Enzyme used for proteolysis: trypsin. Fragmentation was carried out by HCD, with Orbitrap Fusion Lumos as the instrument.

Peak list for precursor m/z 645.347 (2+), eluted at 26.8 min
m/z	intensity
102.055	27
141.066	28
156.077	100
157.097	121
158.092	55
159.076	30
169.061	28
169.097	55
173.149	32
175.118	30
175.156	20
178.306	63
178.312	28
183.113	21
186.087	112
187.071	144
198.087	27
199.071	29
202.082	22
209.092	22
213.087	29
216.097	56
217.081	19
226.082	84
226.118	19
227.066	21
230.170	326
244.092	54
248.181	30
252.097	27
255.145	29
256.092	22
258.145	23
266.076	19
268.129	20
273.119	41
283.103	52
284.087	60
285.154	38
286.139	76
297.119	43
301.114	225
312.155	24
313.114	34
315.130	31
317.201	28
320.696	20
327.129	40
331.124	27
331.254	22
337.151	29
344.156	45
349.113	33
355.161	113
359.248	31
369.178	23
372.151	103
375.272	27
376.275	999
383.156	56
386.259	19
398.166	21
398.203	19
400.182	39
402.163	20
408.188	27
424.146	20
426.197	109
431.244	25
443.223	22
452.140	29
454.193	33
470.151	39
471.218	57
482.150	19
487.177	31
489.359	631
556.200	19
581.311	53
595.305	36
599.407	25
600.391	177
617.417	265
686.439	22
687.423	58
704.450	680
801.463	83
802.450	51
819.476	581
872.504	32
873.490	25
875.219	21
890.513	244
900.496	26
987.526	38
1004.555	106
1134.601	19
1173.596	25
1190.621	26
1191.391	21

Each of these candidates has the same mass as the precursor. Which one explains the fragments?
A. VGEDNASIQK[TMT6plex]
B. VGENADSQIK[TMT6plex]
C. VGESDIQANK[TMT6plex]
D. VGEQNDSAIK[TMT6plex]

Candidate B, VGENADSQIK[TMT6plex]. Matching b and y ions: 7 for A, 12 for B, 5 for C and 6 for D.

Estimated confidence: very high
Annotation:
376.275 y1+
489.359 y2+
617.417 y3+
704.450 y4+
819.476 y5+
890.513 y6+
1004.555 y7+
1190.621 y9+
157.097 b2+
286.139 b3+
400.182 b4+
471.218 b5+
359.248 y1-NH3+
599.407 y3-H2O+
600.391 y3-NH3+
686.439 y4-H2O+
687.423 y4-NH3+
801.463 y5-H2O+
802.450 y5-NH3+
872.504 y6-H2O+
873.490 y6-NH3+
987.526 y7-NH3+
1173.596 y9-NH3+
268.129 b3-H2O+
383.156 b4-NH3+
454.193 b5-NH3+
258.145 a3+
443.223 a5+
158.092 internal NA-CO
159.076 internal GE-CO
169.061 internal GE-H2O
186.087 internal NA
187.071 internal GE
198.087 internal SQ-H2O
216.097 internal SQ
226.082 internal EN-H2O
244.092 internal EN
283.103 internal GEN-H2O
297.119 internal ENA-H2O
301.114 internal GEN
313.114 internal DSQ-H2O
315.130 internal ENA
331.124 internal DSQ
372.151 internal GENA
402.163 internal ADSQ
102.055 imm E
230.170 whole tag